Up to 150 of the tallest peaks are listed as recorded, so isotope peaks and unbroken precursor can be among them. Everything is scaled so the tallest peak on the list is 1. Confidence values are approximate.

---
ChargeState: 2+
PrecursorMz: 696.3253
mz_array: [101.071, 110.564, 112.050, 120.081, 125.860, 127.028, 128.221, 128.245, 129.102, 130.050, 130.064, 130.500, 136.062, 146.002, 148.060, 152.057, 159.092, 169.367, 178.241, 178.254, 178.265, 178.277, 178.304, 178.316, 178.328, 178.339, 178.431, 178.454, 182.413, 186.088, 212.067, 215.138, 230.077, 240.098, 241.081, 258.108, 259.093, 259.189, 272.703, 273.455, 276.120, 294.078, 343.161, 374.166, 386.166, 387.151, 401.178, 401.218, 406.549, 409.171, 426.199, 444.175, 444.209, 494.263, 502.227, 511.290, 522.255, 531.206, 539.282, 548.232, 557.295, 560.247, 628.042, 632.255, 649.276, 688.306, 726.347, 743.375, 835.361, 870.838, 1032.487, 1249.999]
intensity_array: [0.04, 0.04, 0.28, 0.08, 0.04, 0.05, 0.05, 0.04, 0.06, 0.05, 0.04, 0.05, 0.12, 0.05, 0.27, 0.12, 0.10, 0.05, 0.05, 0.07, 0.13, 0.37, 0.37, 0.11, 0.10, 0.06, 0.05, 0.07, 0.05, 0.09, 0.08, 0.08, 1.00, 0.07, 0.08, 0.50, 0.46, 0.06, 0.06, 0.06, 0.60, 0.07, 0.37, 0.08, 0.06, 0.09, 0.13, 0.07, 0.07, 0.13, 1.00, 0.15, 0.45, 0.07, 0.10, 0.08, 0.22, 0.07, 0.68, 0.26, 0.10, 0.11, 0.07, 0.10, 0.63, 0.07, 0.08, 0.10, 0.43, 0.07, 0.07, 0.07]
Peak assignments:
m/z 101.071: imm. Q
m/z 130.050: y_1-H2O
m/z 148.060: y_1
m/z 159.092: imm. W
m/z 186.088: int GQ
m/z 212.067: b_2-H2O
m/z 215.138: int LT
m/z 230.077: b_2
m/z 258.108: y_2-H2O
m/z 259.093: y_2-NH3
m/z 276.120: y_2
m/z 343.161: b_3
m/z 374.166: int TSGQ
m/z 386.166: y_3-H2O
m/z 387.151: y_3-NH3
m/z 401.178: int SGQQ
m/z 401.218: int TLW
m/z 426.199: b_4-H2O
m/z 444.175: y_4-NH3
m/z 444.209: b_4
m/z 531.206: y_5-NH3
m/z 539.282: b_5-H2O
m/z 548.232: y_5
m/z 557.295: b_5
m/z 632.255: y_6-NH3
m/z 649.276: y_6
m/z 726.347: b_6-NH3
m/z 743.375: b_6
m/z 835.361: y_7
Assignment: DNLTLWTSGQQE
ID confidence: 0.99
Lower-ranked matches: none
Formula: C59H90N16O23 | Precursor mass error: -0.3 ppm | Matched intensity: 67% | Bonds covered: 8 of 11 | Taxon: Exaiptasia diaphana | Peptide ends: one end was not made by the enzyme | Residues whose order the peaks leave open: D1-N2, S8-Q10

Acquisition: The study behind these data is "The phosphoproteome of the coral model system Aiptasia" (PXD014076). Taxonomy: Exaiptasia diaphana. Protease: trypsin. Where isotope peaks gave a fragment's charge, it was converted to its singly charged m/z.